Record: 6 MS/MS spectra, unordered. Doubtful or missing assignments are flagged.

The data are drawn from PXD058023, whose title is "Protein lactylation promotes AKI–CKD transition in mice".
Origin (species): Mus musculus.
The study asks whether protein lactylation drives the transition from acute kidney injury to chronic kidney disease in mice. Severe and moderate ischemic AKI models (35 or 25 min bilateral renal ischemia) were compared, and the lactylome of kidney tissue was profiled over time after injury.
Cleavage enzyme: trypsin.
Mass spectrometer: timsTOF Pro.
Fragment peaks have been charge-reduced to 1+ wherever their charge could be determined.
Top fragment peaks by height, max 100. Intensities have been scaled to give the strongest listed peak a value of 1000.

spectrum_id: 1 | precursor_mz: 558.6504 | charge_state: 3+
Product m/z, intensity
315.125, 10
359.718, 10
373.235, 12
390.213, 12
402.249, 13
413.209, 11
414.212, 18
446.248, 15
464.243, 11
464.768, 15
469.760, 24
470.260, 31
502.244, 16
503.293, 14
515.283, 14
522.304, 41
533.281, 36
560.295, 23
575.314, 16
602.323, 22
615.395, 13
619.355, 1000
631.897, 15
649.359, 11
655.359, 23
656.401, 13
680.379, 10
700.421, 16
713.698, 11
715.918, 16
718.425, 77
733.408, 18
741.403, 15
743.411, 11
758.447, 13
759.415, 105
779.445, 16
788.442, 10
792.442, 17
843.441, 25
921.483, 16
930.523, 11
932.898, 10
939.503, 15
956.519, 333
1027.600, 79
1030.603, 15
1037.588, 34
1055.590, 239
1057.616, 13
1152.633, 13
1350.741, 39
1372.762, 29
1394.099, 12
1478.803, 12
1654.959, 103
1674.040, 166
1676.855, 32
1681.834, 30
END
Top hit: IYHLQSK(hib)VPTFVR
Confidence in the match: 40%
Also possible: -
Matched peaks:
359.718: y6(2+)
414.212: b3
469.760: b7-H2O(2+)
522.304: y4
602.323: y5-NH3
619.355: y5
655.359: b5
700.421: y6-H2O
718.425: y6
939.503: b7-NH3
956.519: b7
1027.600: a8
1037.588: b8-H2O
1055.590: b8
1152.633: b9

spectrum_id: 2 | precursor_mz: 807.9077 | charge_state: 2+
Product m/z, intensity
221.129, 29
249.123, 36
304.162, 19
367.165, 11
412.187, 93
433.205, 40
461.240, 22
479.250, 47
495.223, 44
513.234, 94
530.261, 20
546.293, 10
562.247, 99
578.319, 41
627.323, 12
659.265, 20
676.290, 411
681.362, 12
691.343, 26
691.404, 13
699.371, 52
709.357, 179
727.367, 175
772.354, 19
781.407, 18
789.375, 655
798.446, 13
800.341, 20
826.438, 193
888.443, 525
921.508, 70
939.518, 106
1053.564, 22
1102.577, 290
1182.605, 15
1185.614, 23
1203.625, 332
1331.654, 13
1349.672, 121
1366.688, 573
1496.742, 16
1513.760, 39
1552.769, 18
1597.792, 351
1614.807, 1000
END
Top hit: TFYTK(hib)VLNEEER
Confidence in the match: 90%
Also possible: -
Theoretical neutral mass: 1613.7937 Da; Matched intensity: 91%; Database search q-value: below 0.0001; Protein: Catalase (Cat, P24270); Species: Mus musculus; Stretches of unproven order: E11-R12
Matched peaks:
221.129: a2
249.123: b2
304.162: y2
412.187: b3
433.205: y3
461.240: internal YTK(hib)-H2O
479.250: internal YTK(hib)
495.223: b4-H2O
513.234: b4
562.247: y4
578.319: internal YTK(hib)V
659.265: y5-NH3
676.290: y5
699.371: a5
709.357: b5-H2O
727.367: b5
772.354: y6-NH3
789.375: y6
798.446: a6
826.438: b6
888.443: y7
921.508: b7-H2O
939.518: b7
1053.564: b8
1102.577: y8
1182.605: b9
1185.614: y9-H2O
1203.625: y9
1349.672: y10-NH3
1366.688: y10
1513.760: y11
1614.807: parent

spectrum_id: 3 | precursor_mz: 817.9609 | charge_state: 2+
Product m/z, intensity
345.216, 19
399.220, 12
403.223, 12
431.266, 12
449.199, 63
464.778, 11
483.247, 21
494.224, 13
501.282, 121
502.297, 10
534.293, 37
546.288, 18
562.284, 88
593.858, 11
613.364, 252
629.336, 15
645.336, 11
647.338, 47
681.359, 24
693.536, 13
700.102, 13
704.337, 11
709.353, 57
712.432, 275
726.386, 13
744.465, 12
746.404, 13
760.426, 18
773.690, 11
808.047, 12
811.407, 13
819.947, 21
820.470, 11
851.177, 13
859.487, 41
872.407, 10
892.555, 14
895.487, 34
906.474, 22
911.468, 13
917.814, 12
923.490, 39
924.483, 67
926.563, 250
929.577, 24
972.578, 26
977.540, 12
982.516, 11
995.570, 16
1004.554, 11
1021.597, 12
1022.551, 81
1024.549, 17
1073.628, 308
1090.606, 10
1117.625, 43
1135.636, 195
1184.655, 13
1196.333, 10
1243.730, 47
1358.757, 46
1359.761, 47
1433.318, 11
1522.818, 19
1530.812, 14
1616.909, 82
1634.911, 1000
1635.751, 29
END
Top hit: LYDGLFK(hib)VIPLDR
Confidence in the match: 90%
Also possible: -
Theoretical neutral mass: 1633.9079 Da; Matched intensity: 75%; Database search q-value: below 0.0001; Protein: DNA damage-binding protein 1 (Ddb1, Q3U1J4); Species: Mus musculus; Stretches of unproven order: L1-Y2, L11-R13
Matched peaks:
403.223: y3
449.199: b4
534.293: a5
562.284: b5
593.858: y9(2+)
613.364: y5
681.359: a6
709.353: b6
712.432: y6
895.487: a7
923.490: b7
926.563: y7
1022.551: b8
1073.628: y8
1117.625: b9-H2O
1135.636: b9
1243.730: y10
1358.757: y11
1359.761: y11 iso1
1634.911: parent

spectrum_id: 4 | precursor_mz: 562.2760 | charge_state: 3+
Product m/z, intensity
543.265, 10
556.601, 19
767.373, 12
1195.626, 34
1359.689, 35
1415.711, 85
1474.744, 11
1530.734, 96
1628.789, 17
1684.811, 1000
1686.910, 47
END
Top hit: GPN(deam)GYGFHLHGEK(hib)GK
Confidence in the match: 35%
Also possible: -
Matched peaks:
543.265: y14(3+)
556.601: parent-NH3(3+)
1195.626: y10
1415.711: y12
1530.734: y13
1684.811: parent

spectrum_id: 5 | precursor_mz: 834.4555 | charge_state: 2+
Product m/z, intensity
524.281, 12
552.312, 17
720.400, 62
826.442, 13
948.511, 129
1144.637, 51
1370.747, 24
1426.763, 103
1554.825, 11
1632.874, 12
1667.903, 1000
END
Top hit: IQGPQPVPGEIK(hib)YR
Confidence in the match: 35%
Also possible: -
Matched peaks:
524.281: b5
552.312: y3
720.400: b7
948.511: y7
1144.637: y9
1426.763: y12
1554.825: y13
1667.903: parent

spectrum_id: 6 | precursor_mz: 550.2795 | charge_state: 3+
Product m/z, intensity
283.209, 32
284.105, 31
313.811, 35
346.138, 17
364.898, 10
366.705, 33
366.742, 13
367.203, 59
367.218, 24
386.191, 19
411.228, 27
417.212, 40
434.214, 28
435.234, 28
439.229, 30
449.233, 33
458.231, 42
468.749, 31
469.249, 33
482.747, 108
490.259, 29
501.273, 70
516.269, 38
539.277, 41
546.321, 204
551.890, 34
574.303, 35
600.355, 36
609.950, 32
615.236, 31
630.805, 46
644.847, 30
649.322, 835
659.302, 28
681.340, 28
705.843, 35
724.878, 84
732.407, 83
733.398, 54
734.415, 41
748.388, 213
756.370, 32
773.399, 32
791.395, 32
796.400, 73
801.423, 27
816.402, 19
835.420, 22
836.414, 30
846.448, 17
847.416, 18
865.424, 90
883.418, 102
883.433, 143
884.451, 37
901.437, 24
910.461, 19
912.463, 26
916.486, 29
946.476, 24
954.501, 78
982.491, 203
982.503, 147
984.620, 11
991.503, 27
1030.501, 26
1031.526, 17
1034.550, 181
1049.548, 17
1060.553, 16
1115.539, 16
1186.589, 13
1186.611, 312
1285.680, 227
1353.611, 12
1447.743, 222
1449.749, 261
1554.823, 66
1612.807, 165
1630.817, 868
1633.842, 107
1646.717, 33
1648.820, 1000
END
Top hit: EAYVHK(hib)SVMEELK
Confidence in the match: 90%
Also possible: -
Theoretical neutral mass: 1647.8178 Da; Matched intensity: 43%; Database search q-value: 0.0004; Stretches of unproven order: E1-A2, M9-E10, E11-K13
Matched peaks:
346.138: b3-H2O
439.229: internal HK(hib)S
516.269: y8-H2O(2+)
630.805: b10(2+)
649.322: y5
724.878: y11(2+)
748.388: y6
796.400: b6-H2O
835.420: y7
883.433: b7-H2O
901.437: b7
982.503: b8-H2O
1049.548: y8
1186.611: y9
1285.680: y10
1648.820: parent